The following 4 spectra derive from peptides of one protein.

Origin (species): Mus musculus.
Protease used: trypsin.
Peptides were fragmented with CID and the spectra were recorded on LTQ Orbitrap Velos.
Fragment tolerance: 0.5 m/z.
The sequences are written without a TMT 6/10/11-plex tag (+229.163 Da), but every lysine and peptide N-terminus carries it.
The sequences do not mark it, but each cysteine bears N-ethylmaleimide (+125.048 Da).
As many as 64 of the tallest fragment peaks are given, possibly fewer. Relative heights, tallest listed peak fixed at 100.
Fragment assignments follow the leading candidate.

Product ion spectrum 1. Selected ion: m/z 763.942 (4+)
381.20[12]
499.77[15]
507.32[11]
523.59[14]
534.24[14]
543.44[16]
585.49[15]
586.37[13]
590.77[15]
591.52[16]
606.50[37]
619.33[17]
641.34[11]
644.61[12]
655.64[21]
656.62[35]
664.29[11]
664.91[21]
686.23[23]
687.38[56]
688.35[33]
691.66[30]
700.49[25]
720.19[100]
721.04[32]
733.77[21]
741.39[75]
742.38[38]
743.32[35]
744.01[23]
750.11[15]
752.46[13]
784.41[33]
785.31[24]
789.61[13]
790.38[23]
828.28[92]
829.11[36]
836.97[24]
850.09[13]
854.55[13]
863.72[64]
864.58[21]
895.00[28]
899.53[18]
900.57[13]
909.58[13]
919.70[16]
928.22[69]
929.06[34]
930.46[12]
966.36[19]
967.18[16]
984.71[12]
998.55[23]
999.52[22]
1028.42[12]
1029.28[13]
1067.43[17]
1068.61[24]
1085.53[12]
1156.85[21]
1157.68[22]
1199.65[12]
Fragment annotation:
507.32,y_2
606.50,y_6^2
664.29,b_11^2
687.38,b_5
688.35,b_5 iso1
720.19,y_9^2
741.39,y_4
742.38,y_4 iso1
784.41,b_6
828.28,y_11^2
854.55,y_5
863.72,y_12^2
899.53,b_7
900.57,b_7 iso1
928.22,y_13^2
984.71,y_14^2
998.55,b_8
1028.42,y_15^2
1085.53,b_9
1156.85,b_19^2
Possible sequences:
  VSVATPDVSLEASEGAVKLPHMK [99%]

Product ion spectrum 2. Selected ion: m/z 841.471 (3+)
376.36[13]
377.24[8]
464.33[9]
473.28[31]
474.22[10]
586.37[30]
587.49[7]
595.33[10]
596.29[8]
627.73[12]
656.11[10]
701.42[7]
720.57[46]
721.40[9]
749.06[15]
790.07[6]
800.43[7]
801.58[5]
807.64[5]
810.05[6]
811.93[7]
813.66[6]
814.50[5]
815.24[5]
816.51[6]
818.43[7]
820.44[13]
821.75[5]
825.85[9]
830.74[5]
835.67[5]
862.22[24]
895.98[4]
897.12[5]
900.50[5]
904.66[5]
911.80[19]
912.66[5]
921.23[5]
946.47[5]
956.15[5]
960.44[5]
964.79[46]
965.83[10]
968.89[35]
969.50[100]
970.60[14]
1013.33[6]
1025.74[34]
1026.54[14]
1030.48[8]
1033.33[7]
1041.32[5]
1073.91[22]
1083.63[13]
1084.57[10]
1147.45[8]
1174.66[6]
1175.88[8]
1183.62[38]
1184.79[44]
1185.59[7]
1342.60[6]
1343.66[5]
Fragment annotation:
376.36,y_1
464.33,b_2
473.28,y_2
474.22,y_2 iso1
586.37,y_3
587.49,y_3 iso1
595.33,b_3
627.73,b_7^2
656.11,b_8^2
701.42,y_4
720.57,b_9^2
749.06,b_10^2
800.43,y_5
862.22,b_12^2
911.80,b_13^2
964.79,y_14^2
968.89,b_14^2
1025.74,b_15^2
1026.54,y_7
1073.91,b_16^2 or y_16^2
1083.63,y_8
1084.57,y_8 iso1
Possible sequences:
  FSMPGFKGEGPEVDIPK [99%]

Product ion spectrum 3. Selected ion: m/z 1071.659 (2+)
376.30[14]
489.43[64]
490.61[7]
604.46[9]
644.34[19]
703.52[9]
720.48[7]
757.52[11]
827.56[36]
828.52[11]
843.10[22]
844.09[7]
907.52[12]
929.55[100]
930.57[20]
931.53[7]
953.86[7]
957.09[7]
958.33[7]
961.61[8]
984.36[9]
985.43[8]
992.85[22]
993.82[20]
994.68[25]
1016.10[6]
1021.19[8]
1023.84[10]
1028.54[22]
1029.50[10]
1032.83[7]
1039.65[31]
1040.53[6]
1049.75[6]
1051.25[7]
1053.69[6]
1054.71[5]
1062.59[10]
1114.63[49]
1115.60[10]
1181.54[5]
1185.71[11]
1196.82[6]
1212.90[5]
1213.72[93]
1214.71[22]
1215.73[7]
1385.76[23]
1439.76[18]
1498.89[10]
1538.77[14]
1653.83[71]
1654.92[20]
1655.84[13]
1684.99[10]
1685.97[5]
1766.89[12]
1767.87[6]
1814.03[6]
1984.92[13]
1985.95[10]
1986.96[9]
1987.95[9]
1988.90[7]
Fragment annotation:
376.30,y_1
489.43,y_2
490.61,y_2 iso1
604.46,y_3
644.34,b_4
703.52,y_4
720.48,b_9^2
757.52,b_5
827.56,b_11^2
843.10,y_11^2
907.52,y_12^2
929.55,y_6
930.57,y_6 iso1
1028.54,y_7
1029.50,y_7 iso1
1062.59,parent-18^2
1114.63,b_6
1115.60,b_6 iso1
1185.71,a_7
1196.82,b_7-17
1213.72,b_7
1214.71,b_7 iso1
1385.76,y_8
1439.76,b_9
1498.89,y_9
1538.77,b_10
1653.83,b_11
1654.92,b_11 iso1
1684.99,y_11
1685.97,y_11 iso1
1766.89,b_12
1767.87,b_12 iso1
1814.03,y_12
Possible sequences:
  VEGEIKVPEVDIK [99%]

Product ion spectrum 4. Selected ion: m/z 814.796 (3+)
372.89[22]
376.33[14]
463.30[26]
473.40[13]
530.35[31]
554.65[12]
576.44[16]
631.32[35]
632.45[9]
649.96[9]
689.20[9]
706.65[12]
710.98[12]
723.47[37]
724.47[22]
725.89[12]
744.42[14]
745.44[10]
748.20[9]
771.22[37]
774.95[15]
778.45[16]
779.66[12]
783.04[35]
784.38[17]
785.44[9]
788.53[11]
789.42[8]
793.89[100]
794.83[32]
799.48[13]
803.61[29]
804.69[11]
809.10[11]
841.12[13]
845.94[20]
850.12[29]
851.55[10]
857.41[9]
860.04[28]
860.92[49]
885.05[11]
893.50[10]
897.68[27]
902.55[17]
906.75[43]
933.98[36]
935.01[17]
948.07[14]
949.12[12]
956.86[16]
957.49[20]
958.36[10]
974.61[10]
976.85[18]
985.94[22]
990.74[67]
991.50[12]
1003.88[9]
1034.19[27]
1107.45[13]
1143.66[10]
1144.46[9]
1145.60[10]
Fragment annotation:
372.89,b_5^2 or y_5^2
376.33,y_1
473.40,y_2
530.35,y_3 or b_3
631.32,y_4
632.45,y_4 iso1
649.96,b_10^2
706.65,b_11^2
744.42,b_5 or y_5
771.22,b_12^2
793.89,y_13^2
799.48,b_13^2
809.10,parent-18^3
841.12,b_14-18^2 or y_14-18^2
850.12,y_14^2 or b_14^2
857.41,b_6
897.68,b_15-18^2
902.55,y_7
906.75,b_15^2
948.07,b_16-18^2 or y_16-18^2
957.49,y_16^2 or b_16^2
1034.19,b_18^2
Possible sequences:
  GSRVDIETPNLEGTLTGPK [99%]

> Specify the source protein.
AHNAK nucleoprotein (Ahnak, E9Q616).